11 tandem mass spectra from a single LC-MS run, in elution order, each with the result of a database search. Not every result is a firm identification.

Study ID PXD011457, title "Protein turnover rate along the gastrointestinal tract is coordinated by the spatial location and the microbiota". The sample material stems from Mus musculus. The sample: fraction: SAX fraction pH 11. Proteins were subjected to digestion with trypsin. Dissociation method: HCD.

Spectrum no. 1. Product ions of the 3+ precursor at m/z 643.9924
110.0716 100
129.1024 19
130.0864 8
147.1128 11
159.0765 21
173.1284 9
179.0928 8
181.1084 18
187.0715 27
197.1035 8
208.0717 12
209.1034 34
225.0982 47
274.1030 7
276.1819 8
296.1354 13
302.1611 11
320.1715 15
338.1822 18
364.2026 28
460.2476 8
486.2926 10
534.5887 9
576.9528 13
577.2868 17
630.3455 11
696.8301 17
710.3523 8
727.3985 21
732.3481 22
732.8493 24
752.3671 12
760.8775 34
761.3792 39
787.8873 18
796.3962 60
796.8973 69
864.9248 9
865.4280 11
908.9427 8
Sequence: ISHATEELETC[Carbamidomethyl]RQRAK via the M+1 peak (probable)
Formula: C78H133N27O28S | Bonds covered: 6 of 15 | Protein: Melanoma inhibitory activity protein 2 (Mia2, Q91ZV0) | Protein's organism: Mus musculus | Measured neutral mass: 1928.955 Da (M+1 peak) | Order not fixed by the main ion series: I1-S2, E6-E9, T10-A15
Peak labels: y1 147.1128; y7 2+ 460.2476; y11 2+ 710.3523; y12 2+ 760.8775; y13 2+ 796.3962; y14 2+ 864.9248; y14 3+ 576.9528; b3 338.1822; y1-H2O 129.1024; y1-NH3 130.0864; y12-NH3 2+ 752.3671; y13-NH3 2+ 787.8873; b3-H2O 320.1715; a2 173.1284; internal SHA 296.1354; imm. H 110.0716; y14 3+ 13C 577.2868; y12 2+ 13C 761.3792; y13 2+ 13C 796.8973; y14 2+ 13C 865.4280

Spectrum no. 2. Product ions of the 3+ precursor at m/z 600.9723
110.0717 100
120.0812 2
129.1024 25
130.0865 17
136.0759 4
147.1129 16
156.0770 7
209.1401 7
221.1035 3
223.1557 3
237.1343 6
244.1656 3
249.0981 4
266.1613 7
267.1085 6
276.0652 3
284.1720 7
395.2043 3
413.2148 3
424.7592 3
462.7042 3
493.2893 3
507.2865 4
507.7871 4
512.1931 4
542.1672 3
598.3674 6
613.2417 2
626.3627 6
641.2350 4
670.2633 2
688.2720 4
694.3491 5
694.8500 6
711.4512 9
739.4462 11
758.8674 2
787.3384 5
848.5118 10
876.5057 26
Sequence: LADRGIIHHVC[Carbamidomethyl]DEHK via the M+1 peak (confident)
Formula: C76H122N26O23S | Bonds covered: 8 of 14 | Measured neutral mass: 1799.895 Da (M+1 peak) | Order not fixed by the main ion series: L1-I6, C11-D12
Peak labels: y1 147.1129; y2 284.1720; y3 413.2148; y5 688.2720; y6 787.3384; y7 2+ 462.7042; b6 626.3627; b7 739.4462; b8 876.5057; b9 2+ 507.2865; b12 2+ 694.3491; b13 2+ 758.8674; y1-H2O 129.1024; y1-NH3 130.0865; y2-H2O 266.1613; y3-H2O 395.2043; y5-H2O 670.2633; a6 598.3674; a7 711.4512; a8 848.5118; internal HV-CO 209.1401; internal HV 237.1343; internal EH-H2O 249.0981; internal EH 267.1085; internal C[Carbamidomethyl]D 276.0652; internal HVC[Carbamidomethyl]D 512.1931; internal C[Carbamidomethyl]DEH 542.1672; imm. H 110.0717; b9 2+ 13C 507.7871; b12 2+ 13C 694.8500

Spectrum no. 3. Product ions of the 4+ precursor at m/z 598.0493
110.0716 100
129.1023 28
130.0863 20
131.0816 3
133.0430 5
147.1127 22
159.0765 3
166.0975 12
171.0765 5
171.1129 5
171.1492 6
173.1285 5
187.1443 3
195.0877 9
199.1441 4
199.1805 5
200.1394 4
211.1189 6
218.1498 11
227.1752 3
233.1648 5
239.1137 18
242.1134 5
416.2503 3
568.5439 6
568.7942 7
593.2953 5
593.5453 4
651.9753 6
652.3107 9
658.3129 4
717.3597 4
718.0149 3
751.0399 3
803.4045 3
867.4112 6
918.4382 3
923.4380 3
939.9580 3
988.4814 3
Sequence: HTSALC[Carbamidomethyl]NSC[Carbamidomethyl]RLASARTANPTAK via the M+2 peak (possible)
Measured neutral mass: 2388.168 Da (M+2 peak)
Peak labels: y1 147.1127; y2 218.1498; y4 416.2503; b2 239.1137; y1-H2O 129.1023; y1-NH3 130.0863; y2-H2O 200.1394; a2 211.1189; p-NH3 4+ 593.2953; internal SA-CO 131.0816; internal SA 159.0765; imm. H 110.0716; imm. C(cam) 133.0430; p-NH3 4+ 13C 593.5453

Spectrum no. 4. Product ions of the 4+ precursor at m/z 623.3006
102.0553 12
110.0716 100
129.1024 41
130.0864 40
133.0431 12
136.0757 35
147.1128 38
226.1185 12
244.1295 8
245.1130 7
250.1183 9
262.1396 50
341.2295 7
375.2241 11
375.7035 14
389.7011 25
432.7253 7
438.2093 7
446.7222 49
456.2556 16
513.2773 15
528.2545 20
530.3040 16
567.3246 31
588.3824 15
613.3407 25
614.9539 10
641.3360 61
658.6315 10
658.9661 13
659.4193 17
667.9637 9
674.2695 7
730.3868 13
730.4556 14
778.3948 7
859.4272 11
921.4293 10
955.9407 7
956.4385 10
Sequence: RAVEGQHNYLC[Carbamidomethyl]AGRNDC[Carbamidomethyl]IIDK via the M+1 peak (confident)
Formula: C102H165N35O34S2 | Bonds covered: 11 of 20 | Measured neutral mass: 2489.173 Da (M+1 peak) | Order not fixed by the main ion series: R1-E4, L10-D16
Peak labels: y1 147.1128; y2 262.1396; y3 375.2241; b4 456.2556; b5 513.2773; b6 641.3360; b7 778.3948; b7 2+ 389.7011; b8 2+ 446.7222; b9 2+ 528.2545; b16 2+ 921.4293; b17 3+ 667.9637; y1-H2O 129.1024; y1-NH3 130.0864; y2-H2O 244.1295; y2-NH3 245.1130; b8-NH3 2+ 438.2093; a6 613.3407; imm. E 102.0553; imm. H 110.0716; imm. C(cam) 133.0431; imm. Y 136.0757

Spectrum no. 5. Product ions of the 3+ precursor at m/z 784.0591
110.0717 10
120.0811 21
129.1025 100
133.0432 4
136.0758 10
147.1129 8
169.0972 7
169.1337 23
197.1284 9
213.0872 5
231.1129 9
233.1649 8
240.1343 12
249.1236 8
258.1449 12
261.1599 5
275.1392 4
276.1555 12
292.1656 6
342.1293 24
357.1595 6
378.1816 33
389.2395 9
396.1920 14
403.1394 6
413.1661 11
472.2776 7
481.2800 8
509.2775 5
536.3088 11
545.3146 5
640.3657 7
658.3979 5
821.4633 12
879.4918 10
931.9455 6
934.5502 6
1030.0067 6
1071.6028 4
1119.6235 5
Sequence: YKPVC[Carbamidomethyl]NQVEC[Carbamidomethyl]HLYLNQRK via the M+1 peak (likely); else YKPVC[Carbamidomethyl]N[Deamidated]QVEC[Carbamidomethyl]HLYLNQRK (unlikely)
A deamidated peptide is hard to tell from a heavier isotope of the unmodified one.
Measured neutral mass: 2349.155 Da (M+1 peak)
Peak labels, assuming the first: y1 147.1129; y4 545.3146; y5 658.3979; y6 821.4633; y7 934.5502; y8 1071.6028; y8 2+ 536.3088; b2 292.1656; y1-H2O 129.1025; b2-NH3 275.1392; imm. H 110.0717; imm. C(cam) 133.0432; imm. Y 136.0758

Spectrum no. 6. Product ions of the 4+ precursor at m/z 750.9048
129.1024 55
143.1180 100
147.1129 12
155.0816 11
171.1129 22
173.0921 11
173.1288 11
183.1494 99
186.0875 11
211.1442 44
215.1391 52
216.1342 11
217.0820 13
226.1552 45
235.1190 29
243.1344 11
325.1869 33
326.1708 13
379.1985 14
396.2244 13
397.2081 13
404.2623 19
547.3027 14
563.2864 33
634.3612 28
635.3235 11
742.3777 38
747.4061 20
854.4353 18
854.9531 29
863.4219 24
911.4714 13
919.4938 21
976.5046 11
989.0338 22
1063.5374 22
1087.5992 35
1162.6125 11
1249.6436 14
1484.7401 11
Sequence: AVPLNASKQDGPLPKPHSVSLNDTETRK via the M+1 peak (probable)
Formula: C129H215N39O43 | Bonds covered: 10 of 27 | Protein: Vesicle-associated membrane protein-associated protein A (Vapa, Q9WV55) | Protein's organism: Mus musculus | Measured neutral mass: 2999.590 Da (M+1 peak) | Order not fixed by the main ion series: A1-V2, P3-L13, P14-K15, P16-H17, N22-E25, T26-R27
Peak labels: y1 147.1129; y3 404.2623; y7 863.4219; y8 976.5046; y8 3+ 326.1708; y9 1063.5374; y10 1162.6125; y11 1249.6436; y13 2+ 742.3777; y15 2+ 854.9531; b2 171.1129; b18 2+ 919.4938; y1-H2O 129.1024; a2 143.1180; internal PLN 325.1869; internal PLNA 396.2244; internal PKPHS 547.3027

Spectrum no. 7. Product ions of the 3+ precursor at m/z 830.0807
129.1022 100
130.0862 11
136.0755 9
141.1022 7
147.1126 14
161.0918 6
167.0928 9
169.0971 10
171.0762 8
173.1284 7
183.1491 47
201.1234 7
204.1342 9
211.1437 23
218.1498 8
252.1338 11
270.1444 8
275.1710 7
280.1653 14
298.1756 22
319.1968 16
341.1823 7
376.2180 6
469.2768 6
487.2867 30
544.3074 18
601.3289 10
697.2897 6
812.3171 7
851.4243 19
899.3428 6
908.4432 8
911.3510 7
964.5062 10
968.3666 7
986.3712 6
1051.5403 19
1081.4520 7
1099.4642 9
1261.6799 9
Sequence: [Carbamidomethyl]-TSEANHDSSLKPLSISYNPATAK (possible); else TSEANH[Carbamidomethyl]DSSLKPLSISYNPATAK (unlikely)
Positional isomers that this scan does not fully resolve.
Measured neutral mass: 2487.220 Da
Peak labels, assuming the first: y1 147.1126; y2 218.1498; y3 319.1968; y5 487.2867; y6 601.3289; y8 851.4243; y9 964.5062; y10 1051.5403; y12 1261.6799; b6 697.2897; b7 812.3171; b8 899.3428; b9 986.3712; b10 1099.4642; y1-H2O 129.1022; y1-NH3 130.0862; y2-NH3 201.1234; y5-H2O 469.2768; b9-H2O 968.3666; b10-H2O 1081.4520; internal PAT-H2O 252.1338; internal PAT 270.1444; internal PLS-H2O 280.1653; internal PLS 298.1756; internal PATA 341.1823; imm. Y 136.0755

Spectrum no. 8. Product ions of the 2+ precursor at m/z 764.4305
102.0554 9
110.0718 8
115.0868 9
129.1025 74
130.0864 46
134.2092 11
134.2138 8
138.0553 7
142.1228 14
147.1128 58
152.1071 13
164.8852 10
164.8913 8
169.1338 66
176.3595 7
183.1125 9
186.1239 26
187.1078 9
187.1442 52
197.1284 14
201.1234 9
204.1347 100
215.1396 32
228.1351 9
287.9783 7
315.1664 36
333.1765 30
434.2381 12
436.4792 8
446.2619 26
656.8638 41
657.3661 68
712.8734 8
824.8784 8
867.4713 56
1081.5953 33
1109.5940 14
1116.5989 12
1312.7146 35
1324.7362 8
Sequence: LTPVSARLQDIEGK via the M+1 peak (probable)
Formula: C66H115N19O22 | Bonds covered: 6 of 13 | Protein: Cytochrome P450 20A1 (Cyp20a1, Q8BKE6) | Protein's organism: Mus musculus | Measured neutral mass: 1526.846 Da (M+1 peak) | Order not fixed by the main ion series: L1-T2, P3-V4, S5-D10
Peak labels: y1 147.1128; y2 204.1347; y3 333.1765; y4 446.2619; y10 1116.5989; y12 1312.7146; y12 2+ 656.8638; b2 215.1396; b10 1081.5953; y1-H2O 129.1025; y1-NH3 130.0864; y2-H2O 186.1239; y2-NH3 187.1078; y3-H2O 315.1664; b2-H2O 197.1284; a2 187.1442; imm. E 102.0554; y12 2+ 13C 657.3661

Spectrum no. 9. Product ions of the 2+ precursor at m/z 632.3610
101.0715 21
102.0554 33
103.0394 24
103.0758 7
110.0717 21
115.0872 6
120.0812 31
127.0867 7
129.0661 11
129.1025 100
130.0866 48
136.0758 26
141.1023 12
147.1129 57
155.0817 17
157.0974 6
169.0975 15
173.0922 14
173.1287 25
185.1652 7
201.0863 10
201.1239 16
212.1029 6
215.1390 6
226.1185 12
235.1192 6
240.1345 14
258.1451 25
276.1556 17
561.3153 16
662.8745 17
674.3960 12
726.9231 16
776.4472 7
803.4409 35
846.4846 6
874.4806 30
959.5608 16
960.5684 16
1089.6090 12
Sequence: RFGTVLEALEK via the M+1 peak (confident)
Formula: C57H95N15O17 | Bonds covered: 6 of 10 | Protein: Coiled-coil and C2 domain-containing protein 1B (Cc2d1b, Q8BRN9) | Protein's organism: Mus musculus | Measured neutral mass: 1262.707 Da (M+1 peak) | Order not fixed by the main ion series: R1-V5
Peak labels: y1 147.1129; y2 276.1556; b5 561.3153; b6 674.3960; b7 803.4409; b8 874.4806; y1-H2O 129.1025; y1-NH3 130.0866; y2-H2O 258.1451; a8 846.4846; imm. E 102.0554; imm. F 120.0812

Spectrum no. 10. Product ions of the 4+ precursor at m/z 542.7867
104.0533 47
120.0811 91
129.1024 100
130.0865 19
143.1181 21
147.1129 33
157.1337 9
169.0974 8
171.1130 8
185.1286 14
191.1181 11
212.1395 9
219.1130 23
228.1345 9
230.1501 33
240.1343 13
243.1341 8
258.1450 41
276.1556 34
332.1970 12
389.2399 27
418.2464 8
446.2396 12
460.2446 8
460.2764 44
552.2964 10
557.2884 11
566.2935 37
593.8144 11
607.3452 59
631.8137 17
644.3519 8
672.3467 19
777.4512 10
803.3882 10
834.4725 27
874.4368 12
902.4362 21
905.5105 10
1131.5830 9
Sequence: TKTEPYRSPAMAGGLFAIEK via the M+1 peak (confident)
Formula: C97H155N25O29S | Bonds covered: 12 of 19 | Protein: N-acetylgalactosaminyltransferase 7 (Galnt7, Q80VA0) | Protein's organism: Mus musculus | Measured neutral mass: 2167.118 Da (M+1 peak) | Order not fixed by the main ion series: T1-K2, T3-E4, Y6-A10, G14-L15
Peak labels: y1 147.1129; y2 276.1556; y3 389.2399; y4 460.2764; y5 607.3452; y7 777.4512; y8 834.4725; y9 905.5105; b2 230.1501; b4 460.2446; b5 557.2884; b10 1131.5830; b10 2+ 566.2935; b11 2+ 631.8137; y1-H2O 129.1024; y1-NH3 130.0865; y2-H2O 258.1450; y12-H2O 2+ 593.8144; b2-H2O 212.1395; internal GL-CO 143.1181; internal AI-CO 157.1337; internal PA 169.0974; internal GL 171.1130; internal AI 185.1286; internal FA-CO 191.1181; internal FA 219.1130; internal GGL 228.1345; internal IE 243.1341; internal LFA 332.1970; internal PYRSPA 672.3467; imm. M 104.0533; imm. F 120.0811

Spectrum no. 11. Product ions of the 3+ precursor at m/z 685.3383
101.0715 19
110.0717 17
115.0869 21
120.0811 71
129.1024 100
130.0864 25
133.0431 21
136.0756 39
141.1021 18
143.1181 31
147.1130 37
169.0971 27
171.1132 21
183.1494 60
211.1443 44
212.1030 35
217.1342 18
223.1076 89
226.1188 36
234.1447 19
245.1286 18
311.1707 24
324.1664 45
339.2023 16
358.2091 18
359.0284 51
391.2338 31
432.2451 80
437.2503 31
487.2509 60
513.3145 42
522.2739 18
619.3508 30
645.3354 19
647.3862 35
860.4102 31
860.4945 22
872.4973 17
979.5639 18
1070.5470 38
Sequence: not identified
Measured neutral mass: 2052.993 Da